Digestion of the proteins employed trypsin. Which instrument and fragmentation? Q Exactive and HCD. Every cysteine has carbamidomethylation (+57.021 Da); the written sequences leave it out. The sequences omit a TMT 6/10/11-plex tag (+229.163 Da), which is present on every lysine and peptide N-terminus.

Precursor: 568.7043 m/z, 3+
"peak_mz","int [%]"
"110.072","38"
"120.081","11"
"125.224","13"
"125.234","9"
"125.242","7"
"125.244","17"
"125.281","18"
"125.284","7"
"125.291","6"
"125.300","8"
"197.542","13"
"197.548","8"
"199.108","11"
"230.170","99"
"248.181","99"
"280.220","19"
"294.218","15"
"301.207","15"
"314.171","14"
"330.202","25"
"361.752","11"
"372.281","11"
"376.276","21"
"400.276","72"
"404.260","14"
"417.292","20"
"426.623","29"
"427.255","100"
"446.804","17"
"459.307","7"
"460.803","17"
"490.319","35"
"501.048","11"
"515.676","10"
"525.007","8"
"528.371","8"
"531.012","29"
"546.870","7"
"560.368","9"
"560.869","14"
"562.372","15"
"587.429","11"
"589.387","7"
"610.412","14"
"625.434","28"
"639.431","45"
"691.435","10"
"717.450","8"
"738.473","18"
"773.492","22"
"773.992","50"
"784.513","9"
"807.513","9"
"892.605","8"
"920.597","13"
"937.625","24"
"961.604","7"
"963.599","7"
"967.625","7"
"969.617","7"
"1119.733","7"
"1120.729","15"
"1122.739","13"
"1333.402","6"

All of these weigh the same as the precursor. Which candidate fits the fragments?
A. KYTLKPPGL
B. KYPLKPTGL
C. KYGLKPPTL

Answer: C

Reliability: high
Annotation:
tag ion: 230.170
b1^2: 294.218
y3: 330.202
b3^2: 404.260
y4: 427.255
b4^2: 460.803
int GLK: 528.371
b1: 587.429
b5^2: 639.431
int YGLK: 691.435
y5: 784.513
b3: 807.513
a4: 892.605
b4: 920.597